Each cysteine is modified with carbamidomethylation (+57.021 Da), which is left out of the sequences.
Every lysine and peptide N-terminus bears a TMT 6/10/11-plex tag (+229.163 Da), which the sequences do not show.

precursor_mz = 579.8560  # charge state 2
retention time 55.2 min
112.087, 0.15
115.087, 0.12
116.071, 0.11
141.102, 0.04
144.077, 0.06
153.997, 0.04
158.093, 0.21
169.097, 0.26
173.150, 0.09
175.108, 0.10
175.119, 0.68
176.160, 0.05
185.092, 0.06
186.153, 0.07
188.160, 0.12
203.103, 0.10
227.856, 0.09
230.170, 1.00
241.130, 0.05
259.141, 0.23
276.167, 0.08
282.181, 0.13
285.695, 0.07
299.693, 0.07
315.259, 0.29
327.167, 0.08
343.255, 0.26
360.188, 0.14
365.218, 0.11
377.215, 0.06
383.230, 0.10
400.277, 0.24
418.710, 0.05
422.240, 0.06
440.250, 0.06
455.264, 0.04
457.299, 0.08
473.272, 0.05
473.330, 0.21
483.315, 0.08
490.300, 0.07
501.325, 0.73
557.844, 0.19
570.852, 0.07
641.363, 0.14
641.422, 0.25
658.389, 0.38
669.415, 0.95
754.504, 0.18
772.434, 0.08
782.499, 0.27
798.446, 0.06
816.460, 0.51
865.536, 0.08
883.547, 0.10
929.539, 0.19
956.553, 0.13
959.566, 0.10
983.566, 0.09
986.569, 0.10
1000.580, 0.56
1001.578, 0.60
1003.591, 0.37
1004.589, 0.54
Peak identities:
175.119 y1 +R
276.167 y2 +T
377.215 y3 +T
490.300 y4 +L
658.389 y6 +PA
816.460 y8 +GT
343.255 b1 +L
400.277 b2 +G
501.325 b3 +T
669.415 b5 +PA
782.499 b6 +L
883.547 b7 +T
158.093 y1-NH3
259.141 y2-NH3
360.188 y3-NH3
473.272 y4-NH3
641.363 y6-NH3
798.446 y8-H2O
483.315 b3-H2O
865.536 b7-H2O
315.259 a1
473.330 a3
641.422 a5
754.504 a6
570.852 p-H2O 2+
141.102 int(PA-CO)
169.097 int(PA)
175.108 int(TT-CO)
185.092 int(TT-H2O)
203.103 int(TT)
282.181 int(PAL)
327.167 int(GTPA)
383.230 int(TPAL)
112.087 Imm-R-NH3
230.170 whole tag
Matches: {"LGTPALTTR": 0.99}
Formula: C48[13C]4H92N13[15N]O15
Monoisotopic mass: 1157.6971 Da
Mass error: +0.3 ppm
Bond coverage: 7 of 8
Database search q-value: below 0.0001
Order taken from the database: P4-A5

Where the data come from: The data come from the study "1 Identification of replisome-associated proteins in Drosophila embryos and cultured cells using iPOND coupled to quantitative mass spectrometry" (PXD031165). The sample is from Drosophila melanogaster. Recorded for this sample: extract: iPOND streptavidin pull-down of EdU-labelled nascent chromatin; multiplexed conditions: EdU pulse and thymidine chase replicates. Proteins were cut into peptides with trypsin. The spectra were recorded with HCD fragmentation.